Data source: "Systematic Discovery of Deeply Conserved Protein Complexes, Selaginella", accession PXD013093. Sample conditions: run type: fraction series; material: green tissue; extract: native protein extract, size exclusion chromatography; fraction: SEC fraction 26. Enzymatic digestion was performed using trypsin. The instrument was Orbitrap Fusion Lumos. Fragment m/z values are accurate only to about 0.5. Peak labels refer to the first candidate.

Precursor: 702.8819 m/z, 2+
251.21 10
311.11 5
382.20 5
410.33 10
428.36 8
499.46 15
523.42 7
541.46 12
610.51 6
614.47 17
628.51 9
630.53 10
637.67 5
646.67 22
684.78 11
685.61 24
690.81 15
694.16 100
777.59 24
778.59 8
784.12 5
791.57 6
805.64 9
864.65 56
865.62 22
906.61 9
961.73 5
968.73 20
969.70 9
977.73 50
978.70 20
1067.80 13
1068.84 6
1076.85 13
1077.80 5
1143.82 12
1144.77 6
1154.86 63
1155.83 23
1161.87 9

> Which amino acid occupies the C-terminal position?
Lysine, i.e. K.

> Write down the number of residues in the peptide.
Residue count: 12.

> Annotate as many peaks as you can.
y7+ (805.64), y8+ +Y (968.73), y9+ +V (1067.80), y10+ +S (1154.86), y11++ +H (646.67), b2+ +IH (251.21), b8+ (961.73), b10+ +SI (1161.87), y5-H2O+ (541.46), y11-H2O++ (637.67), b10-H2O+ (1143.82), precursor-H2O++ (694.16), y8+ isotope (969.70), y9+ isotope (1068.84), y10+ isotope (1155.83)

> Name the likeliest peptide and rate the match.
{"IHSVYFVDSIPK": "99%"}

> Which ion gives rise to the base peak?
For m/z 694.16, the assignment is precursor-H2O++: the whole peptide after loss of water.